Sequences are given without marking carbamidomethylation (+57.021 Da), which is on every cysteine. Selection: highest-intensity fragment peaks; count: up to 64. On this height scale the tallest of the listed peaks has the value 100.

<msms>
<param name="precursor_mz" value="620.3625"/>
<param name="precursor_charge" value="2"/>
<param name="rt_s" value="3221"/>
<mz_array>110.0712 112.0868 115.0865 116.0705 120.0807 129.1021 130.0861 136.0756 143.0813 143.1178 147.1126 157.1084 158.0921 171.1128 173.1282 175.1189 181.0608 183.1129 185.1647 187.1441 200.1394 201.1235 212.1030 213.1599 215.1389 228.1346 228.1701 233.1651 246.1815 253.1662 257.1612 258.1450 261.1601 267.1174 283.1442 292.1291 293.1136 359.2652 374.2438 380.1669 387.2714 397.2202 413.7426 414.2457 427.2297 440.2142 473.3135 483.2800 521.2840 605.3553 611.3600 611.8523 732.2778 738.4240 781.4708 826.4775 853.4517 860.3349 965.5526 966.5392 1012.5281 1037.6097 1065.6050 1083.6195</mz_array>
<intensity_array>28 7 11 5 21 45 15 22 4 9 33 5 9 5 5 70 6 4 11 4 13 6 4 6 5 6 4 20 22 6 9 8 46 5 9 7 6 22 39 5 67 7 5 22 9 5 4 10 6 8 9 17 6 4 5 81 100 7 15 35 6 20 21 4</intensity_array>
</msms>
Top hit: SGIRPNLDLVR
Conf.: 99%
Could also be: nothing close
Modified residues: none; Chemical formula: C53H94N18O16; Matched intensity: 57%; Cleavages seen: 6 of 10; Neutral mass: 1238.710 Da; Termini: one end was not made by the enzyme
Peak identities:
ion	m/z
imm(R-17)	112.0868
int. GI-28	143.1178
y1-18	157.1084
y1-17	158.0921
int. GI	171.1128
y1	175.1189
int. LV-28	185.1647
int. NL-28	200.1394
int. PN	212.1030
int. LV	213.1599
int. NL	228.1346
y2-17	257.1612
b3	258.1450
y3	387.2714
b4-17	397.2202
y7^2+	413.7426
b4	414.2457
b8^2+	427.2297
int. PNLD	440.2142
y8-17^2+	483.2800
precursor-18^2+	611.3600
precursor-17^2+	611.8523
b7	738.4240
y7	826.4775
b8	853.4517
y8-17	965.5526
b9	966.5392
a10	1037.6097
b10	1065.6050

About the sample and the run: Proteolytic enzyme: trypsin. MS instrument: Orbitrap Exploris 480 | fragmentation: HCD.